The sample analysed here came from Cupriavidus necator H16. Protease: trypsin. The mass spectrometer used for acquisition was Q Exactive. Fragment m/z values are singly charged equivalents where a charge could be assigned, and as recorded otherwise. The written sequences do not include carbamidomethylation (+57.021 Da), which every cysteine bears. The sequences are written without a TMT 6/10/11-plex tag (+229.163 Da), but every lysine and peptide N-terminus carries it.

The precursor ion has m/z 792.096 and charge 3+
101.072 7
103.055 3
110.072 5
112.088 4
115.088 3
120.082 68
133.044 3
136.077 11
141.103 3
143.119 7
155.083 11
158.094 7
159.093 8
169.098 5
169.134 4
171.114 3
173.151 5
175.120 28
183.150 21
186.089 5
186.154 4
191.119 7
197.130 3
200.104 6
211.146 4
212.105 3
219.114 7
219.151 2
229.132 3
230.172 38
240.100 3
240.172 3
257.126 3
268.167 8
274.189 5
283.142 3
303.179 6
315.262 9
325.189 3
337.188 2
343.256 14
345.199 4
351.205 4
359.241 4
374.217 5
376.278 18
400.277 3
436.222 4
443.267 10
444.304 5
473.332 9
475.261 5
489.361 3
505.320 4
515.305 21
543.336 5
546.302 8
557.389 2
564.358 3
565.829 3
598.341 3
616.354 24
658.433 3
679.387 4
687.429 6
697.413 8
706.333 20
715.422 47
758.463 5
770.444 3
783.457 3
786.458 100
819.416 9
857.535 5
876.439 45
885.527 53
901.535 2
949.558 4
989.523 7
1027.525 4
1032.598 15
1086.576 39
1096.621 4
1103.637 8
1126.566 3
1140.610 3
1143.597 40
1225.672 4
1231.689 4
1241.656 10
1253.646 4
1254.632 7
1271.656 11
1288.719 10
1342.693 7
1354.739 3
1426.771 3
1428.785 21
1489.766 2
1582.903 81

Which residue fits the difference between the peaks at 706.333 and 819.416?
A gap of 113.083 fits leucine or isoleucine (L/I), residue mass 113.084.

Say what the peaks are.
y1+ = 175.12; y3+ = 303.18; y4+ = 374.22; y5+ = 475.26; y6+ = 546.30; y7+ = 706.33; y8+ = 819.42; y9+ = 876.44; y10+ = 989.52; y11+ = 1086.58; y12+ = 1143.60; y13+ = 1271.66; y14+ = 1342.69; y15+ = 1489.77; b1+ = 343.26; b2+ = 400.28; b3+ = 515.31; b4+ = 616.35; b5+ = 715.42; b6+ = 786.46; b7+ = 885.53; b8+ = 1032.60; b9+ = 1103.64; b10+ = 1231.69; b11+ = 1288.72; y1-NH3+ = 158.09; y2-NH3+ = 229.13; y12-NH3+ = 1126.57; y13-H2O+ = 1253.65; y13-NH3+ = 1254.63; b4-H2O+ = 598.34; b5-H2O+ = 697.41; a1+ = 315.26; a5+ = 687.43; a6+ = 758.46; a7+ = 857.54; internal-VA-CO = 143.12; internal-GP = 155.08; internal-VA = 171.11; internal-PI-CO = 183.15; internal-QG = 186.09; internal-FA-CO = 191.12; internal-AQ = 200.10; internal-PI = 211.15; internal-FA = 219.11; internal-AQG = 257.13; internal-GPI = 268.17; internal-QGP = 283.14; internal-GPIG = 325.19; imm. Q = 101.07; imm. R-NH3 = 112.09; imm. F = 120.08; imm. C(cam) = 133.04; whole tag = 230.17

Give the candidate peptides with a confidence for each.
IGDTVAVFAQGPIGLCATAGAR
Confidence: 99%